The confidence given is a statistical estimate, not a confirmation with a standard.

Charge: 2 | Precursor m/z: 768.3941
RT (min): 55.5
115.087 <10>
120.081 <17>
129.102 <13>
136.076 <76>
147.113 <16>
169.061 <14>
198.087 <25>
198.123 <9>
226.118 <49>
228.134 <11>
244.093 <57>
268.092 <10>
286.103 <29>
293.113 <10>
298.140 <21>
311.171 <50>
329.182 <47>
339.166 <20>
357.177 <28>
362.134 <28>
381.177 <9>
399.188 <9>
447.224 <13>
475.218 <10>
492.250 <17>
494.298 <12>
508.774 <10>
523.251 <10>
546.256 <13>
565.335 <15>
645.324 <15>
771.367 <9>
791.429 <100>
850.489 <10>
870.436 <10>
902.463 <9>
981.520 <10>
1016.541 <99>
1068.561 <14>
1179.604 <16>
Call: EGGLYPQPEATFVK
Chance of being right: 0.99
Could also be: none close
Mods: none; Chemical formula: C71H106N16O22; Calculated monoisotopic mass: 1534.7668 Da; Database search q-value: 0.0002; Measured neutral mass: 1534.774 Da; Residues whose order the peaks leave open: E1-G3, P6-Q7, P8-E9, T11-V13
Marked peaks: imm. F 120.081, y1-H2O 129.102, imm. Y 136.076, y1 147.113, b2-H2O 169.061, internal PQ-CO 198.123, internal PQ 226.118, internal GGL 228.134, b3 244.093, internal PEA 298.140, a4 329.182, b4-H2O 339.166, b4 357.177, internal PEAT 399.188, y4 494.298, y9++ 508.774, internal PQPEA 523.251, internal PEATF 546.256, y5 565.335, internal PEATFV 645.324, y7 791.429, y8-NH3 902.463, y9 1016.541, y10 1179.604

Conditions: The biological material was derived from Drosophila melanogaster. Digested with trypsin. The measurements used Q Exactive as the mass spectrometer and HCD for fragmentation.